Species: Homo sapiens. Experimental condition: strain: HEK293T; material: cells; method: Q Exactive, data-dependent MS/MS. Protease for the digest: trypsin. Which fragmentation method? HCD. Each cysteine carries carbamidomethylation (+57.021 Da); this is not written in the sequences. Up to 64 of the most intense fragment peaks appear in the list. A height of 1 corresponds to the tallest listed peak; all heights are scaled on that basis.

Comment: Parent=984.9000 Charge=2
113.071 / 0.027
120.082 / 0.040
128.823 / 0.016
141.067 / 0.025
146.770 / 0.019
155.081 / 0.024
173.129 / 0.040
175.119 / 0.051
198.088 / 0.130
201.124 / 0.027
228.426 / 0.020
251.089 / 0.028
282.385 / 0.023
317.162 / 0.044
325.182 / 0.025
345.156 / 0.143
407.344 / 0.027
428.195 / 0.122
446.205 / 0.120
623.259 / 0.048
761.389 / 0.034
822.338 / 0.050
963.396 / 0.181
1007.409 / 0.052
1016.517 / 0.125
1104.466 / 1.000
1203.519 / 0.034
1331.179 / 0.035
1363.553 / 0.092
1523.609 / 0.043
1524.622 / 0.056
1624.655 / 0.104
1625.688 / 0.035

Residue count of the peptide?
16 residues in total.

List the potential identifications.
[Carbamyl]-PGFTCCVPGCYNNSHR - 99%

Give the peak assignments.
ion	m/z
a1	113.07
Imm-F	120.08
b1	141.07
internal PG	155.08
y1	175.12
b2	198.09
a3	317.16
b3	345.16
b4-H2O	428.20
b4	446.21
y8	1007.41
y9	1104.47
y10	1203.52
y11	1363.55
y12	1523.61
y12 isotope	1524.62
y13	1624.66

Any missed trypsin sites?
None were missed.

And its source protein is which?
THAP domain-containing protein 11 (THAP11, Q96EK4), residues 2 to 17.